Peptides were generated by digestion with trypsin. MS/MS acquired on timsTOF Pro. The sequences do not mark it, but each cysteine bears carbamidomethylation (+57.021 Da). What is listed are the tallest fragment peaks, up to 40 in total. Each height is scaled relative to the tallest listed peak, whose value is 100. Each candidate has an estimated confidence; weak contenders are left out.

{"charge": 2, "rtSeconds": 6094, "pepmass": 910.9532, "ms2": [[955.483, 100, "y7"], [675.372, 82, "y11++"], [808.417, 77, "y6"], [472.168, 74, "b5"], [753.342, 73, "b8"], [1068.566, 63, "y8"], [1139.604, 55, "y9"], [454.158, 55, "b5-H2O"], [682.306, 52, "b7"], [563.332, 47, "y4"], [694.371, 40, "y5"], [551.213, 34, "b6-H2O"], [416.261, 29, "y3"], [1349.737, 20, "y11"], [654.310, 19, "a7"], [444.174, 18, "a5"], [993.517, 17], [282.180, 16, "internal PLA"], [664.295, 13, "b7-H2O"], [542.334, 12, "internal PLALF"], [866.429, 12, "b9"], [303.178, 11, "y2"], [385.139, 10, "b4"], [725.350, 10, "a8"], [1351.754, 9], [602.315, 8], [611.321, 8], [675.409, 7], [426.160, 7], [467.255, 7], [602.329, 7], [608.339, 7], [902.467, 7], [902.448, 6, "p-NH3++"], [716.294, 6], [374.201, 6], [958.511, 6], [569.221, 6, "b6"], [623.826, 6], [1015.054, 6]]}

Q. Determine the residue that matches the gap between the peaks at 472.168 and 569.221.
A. A gap of 97.053 fits proline (P), residue mass 97.053.

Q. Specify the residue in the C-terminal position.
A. Arginine, written R.

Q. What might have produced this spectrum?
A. [Gln->pyro-Glu]-QTDGSPLALFNMFIQR - 0.99

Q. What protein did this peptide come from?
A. Dynein axonemal heavy chain 7 (EDS130_LOCUS5955, A0A813U8H9, Adineta ricciae), residues 2459 to 2474; it is shared, with other genes numbering 11.

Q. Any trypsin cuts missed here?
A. Missed sites: 0.

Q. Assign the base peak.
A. m/z 955.483 is due to y7, that is, the last 7 residues (FNMFIQR), charge 1+.

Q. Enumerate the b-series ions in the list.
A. b4, b5, b6, b7, b8 and b9.